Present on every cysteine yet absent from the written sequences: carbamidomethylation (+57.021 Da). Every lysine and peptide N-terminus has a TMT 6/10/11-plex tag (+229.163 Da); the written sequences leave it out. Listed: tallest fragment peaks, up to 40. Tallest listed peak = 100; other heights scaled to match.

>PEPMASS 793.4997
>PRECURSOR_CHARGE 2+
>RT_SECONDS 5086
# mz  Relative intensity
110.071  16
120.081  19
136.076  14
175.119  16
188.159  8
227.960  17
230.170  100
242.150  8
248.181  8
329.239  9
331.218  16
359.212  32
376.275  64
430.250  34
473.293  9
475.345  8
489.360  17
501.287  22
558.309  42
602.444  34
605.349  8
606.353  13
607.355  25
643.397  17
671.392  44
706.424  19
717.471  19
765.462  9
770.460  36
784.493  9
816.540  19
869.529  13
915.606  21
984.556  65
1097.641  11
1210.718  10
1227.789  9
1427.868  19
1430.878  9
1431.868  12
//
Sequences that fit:
1. EAAGIVVDLIK | confident
Mods: only the fixed ones
Molecular formula: C67[13C]8H130N14[15N]2O20
Monoisotopic mass: 1584.9856 Da
Intensity explained: 74%
Source protein: RuvB-like helicase 1 (pont, Q9VH07)
Protein positions: 47-57
Protein's organism: Drosophila melanogaster
Order not fixed by the main ion series: none
Assigned peaks: y1 (376.275), y2 (489.360), y3 (602.444), y4 (717.471), y5 (816.540), y6 (915.606), y10 (1227.789), b1 (359.212), b2 (430.250), b3 (501.287), b4 (558.309), b5 (671.392), b6 (770.460), b7 (869.529), b8 (984.556), b9 (1097.641), b10 (1210.718), a1 (331.218), a3 (473.293), a5 (643.397), precursor-H2O^2+ (784.493), internal AGI (242.150), tag ion (230.170)

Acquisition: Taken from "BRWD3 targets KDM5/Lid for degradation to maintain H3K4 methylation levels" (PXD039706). This one is from Drosophila melanogaster. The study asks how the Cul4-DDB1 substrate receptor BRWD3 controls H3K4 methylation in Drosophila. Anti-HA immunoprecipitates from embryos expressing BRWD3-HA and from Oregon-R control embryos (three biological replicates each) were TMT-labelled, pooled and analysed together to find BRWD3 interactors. Sample conditions: material: embryos; time: 18-24 h after egg laying; extract: anti-HA immunoprecipitation; mixed conditions: BRWD3-HA IP and Oregon-R control IP, 3 replicates each. The proteins underwent trypsin digestion. Fragmentation: HCD; instrument: Orbitrap Fusion.